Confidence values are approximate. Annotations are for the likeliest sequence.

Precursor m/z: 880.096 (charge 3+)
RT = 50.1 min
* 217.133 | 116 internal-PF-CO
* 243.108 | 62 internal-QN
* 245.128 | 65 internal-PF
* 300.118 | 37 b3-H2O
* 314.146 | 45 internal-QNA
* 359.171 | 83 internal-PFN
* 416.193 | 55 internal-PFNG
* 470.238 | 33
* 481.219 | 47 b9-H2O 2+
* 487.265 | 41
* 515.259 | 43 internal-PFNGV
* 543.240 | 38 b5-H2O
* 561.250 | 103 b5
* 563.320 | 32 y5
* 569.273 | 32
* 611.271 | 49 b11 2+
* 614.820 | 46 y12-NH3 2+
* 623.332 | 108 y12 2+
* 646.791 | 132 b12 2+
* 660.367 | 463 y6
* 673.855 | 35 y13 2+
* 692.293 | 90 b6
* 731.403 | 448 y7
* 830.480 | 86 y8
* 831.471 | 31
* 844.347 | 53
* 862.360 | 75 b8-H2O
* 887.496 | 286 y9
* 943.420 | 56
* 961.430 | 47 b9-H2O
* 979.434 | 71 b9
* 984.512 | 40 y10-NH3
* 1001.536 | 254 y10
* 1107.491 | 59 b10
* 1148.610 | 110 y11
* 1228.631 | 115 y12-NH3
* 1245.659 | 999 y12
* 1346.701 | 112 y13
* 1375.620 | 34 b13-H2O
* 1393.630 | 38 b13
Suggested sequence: (ac)-SSTKDMSTVQNATPFNGVAPSTTVR [0.99]
Modifications: acetylation on the N-terminus; Elemental formula: C110H180N32O41S; Calculated monoisotopic mass: 2637.2704 Da; Intensity explained: 95%; Backbone bonds with an ion: 14 of 24

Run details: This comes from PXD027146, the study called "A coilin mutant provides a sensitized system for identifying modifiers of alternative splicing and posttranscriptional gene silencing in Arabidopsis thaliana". The sample under study is from Arabidopsis thaliana. Sample conditions: strain: Col-0; material: seedlings; time: 2 weeks old. Protein digestion was performed with trypsin. Measured on Q Exactive (HCD).